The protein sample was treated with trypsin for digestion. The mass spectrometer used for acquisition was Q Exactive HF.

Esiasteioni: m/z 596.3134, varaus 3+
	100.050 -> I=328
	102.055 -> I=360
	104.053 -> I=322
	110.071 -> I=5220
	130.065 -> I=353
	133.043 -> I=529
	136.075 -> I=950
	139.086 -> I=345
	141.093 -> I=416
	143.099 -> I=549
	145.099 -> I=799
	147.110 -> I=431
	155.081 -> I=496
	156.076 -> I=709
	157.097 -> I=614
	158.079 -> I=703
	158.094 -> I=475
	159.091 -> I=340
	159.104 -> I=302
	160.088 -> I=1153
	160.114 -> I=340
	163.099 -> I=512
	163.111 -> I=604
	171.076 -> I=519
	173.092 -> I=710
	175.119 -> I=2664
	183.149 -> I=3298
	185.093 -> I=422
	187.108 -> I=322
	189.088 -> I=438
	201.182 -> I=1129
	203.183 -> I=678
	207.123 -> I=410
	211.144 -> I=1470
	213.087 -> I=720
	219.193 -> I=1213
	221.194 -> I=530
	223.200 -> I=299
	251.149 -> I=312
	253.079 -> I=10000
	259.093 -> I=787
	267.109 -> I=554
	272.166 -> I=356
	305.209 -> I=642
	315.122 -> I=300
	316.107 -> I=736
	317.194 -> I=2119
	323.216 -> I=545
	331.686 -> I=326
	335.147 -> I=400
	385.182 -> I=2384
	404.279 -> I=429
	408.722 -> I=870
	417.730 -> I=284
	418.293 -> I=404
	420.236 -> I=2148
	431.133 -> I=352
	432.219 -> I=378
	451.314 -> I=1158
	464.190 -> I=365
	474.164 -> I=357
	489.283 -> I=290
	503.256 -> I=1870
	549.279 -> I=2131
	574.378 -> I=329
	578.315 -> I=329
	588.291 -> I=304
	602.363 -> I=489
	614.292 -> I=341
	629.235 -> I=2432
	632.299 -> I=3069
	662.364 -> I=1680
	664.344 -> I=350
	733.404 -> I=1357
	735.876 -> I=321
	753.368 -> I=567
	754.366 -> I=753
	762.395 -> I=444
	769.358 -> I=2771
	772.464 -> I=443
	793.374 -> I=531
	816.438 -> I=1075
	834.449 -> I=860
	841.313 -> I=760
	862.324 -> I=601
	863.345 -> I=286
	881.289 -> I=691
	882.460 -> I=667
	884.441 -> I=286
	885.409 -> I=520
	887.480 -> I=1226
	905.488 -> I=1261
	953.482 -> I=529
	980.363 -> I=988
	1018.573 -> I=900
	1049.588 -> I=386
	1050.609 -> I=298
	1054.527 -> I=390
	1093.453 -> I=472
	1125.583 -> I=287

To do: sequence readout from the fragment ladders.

Precursor m/z = 596.3134, charge = 3+, neutral mass = 1785.918 Da.

y ladder as read from the C-terminus, with water plus a proton (19.018) as the base:
y1 175.119: +156.101 = R
y3 317.194: +142.075 = a mass that would fit A + A
y4 432.219: +115.025 = D
y5 503.256: +71.037 = A
y6 632.299: +129.043 = E
y7 769.358: +137.059 = H
y9 953.482: +184.124 = a gap that fits A + L/I (order open)
y10 1054.527: +101.045 = T
From the end of the y ladder to the whole peptide (MH+): 732.40 = an unassigned stretch

The b-ion series, read from the N-terminus, with a start of 1.007 (one proton):
b1 420.236: +419.229 = a mass that would fit D, after taking off the terminal +304.21
b2 549.279: +129.043 = E
b3 662.364: +113.085 = L/I
b4 733.404: +71.040 = A
b5 834.449: +101.045 = T
b6 905.488: +71.039 = A
b7 1018.573: +113.085 = L/I

Reading, N- to C-terminus: [gap 419.229]ELATALHEAD[gap 142.075]R (unresolved stretches are given as masses). Read L as L or I.

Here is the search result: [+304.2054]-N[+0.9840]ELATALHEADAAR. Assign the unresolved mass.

Gap 419.229 -> [+304.2054]-N[+0.9840] (419.232)
Gap 142.075 -> AA (142.074)
The peptide's calculated mass is 1785.916 Da.

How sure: 99%
Peak assignments:
175.119,y1
317.194,y3
432.219,y4
503.256,y5
632.299,y6
769.358,y7
385.182,y7^2
953.482,y9
1054.527,y10
420.236,b1
549.279,b2
662.364,b3
733.404,b4
834.449,b5
905.488,b6
1018.573,b7
578.315,b8^2
735.876,b11^2
158.094,y1-NH3
614.292,y6-H2O
816.438,b5-H2O
887.480,b6-H2O
155.081,int(AT-H2O)
173.092,int(AT)
251.149,int(LH)
267.109,int(HE)
102.055,imm E
110.071,imm H